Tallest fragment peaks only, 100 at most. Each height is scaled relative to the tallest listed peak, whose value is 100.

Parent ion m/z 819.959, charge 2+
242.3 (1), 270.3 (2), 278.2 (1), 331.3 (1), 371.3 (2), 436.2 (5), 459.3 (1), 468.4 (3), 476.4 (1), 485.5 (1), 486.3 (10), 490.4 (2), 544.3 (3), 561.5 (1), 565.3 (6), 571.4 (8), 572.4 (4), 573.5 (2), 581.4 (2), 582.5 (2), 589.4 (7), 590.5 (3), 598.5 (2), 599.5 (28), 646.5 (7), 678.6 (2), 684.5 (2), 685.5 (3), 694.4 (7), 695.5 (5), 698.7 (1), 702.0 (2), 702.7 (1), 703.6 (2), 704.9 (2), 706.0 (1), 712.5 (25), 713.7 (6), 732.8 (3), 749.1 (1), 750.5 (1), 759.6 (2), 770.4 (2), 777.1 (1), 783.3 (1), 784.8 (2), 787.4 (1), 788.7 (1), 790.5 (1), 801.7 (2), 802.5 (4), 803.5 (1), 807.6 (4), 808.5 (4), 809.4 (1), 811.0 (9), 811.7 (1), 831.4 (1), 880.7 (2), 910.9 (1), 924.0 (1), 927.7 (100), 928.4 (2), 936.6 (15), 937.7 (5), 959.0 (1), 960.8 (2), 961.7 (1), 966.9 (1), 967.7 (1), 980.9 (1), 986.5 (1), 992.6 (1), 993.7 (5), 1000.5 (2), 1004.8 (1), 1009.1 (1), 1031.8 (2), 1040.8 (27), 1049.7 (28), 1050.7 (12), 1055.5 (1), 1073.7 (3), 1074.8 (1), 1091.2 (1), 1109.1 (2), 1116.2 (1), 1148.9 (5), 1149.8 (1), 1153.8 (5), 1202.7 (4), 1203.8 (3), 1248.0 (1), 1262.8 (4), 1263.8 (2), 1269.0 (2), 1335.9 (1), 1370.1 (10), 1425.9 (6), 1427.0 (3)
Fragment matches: 270.3 b2; 468.4 b4-H2O; 486.3 b4; 571.4 a5; 581.4 b5-H2O; 599.5 b5; 646.5 y5; 685.5 y12^2+; 694.4 b6-H2O; 712.5 b6; 713.7 b6 13C; 759.6 y6; 811.0 precursor-H2O^2+; 927.7 y8; 993.7 b9; 1040.8 y9; 1153.8 y10; 1370.1 y12
Best hit: [Carbamidomethyl]-VLTDILPAIDNIER [0.50]
Measured neutral mass: 1637.903 Da

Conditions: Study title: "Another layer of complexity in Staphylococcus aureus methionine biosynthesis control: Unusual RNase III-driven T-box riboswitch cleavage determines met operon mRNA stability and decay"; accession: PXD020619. Sample species: Staphylococcus aureus subsp. aureus str. Newman. Sample details: strain: Newman; material: cells; medium: chemically defined medium without methionine; treatment: methionine addition after methionine deprivation; dose: 10 mM methionine; time: 60 min after methionine addition; method: Orbitrap Elite, label-free. The digestion used trypsin. Precursor fragmentation: CID. Fragment tolerance: 0.5 m/z.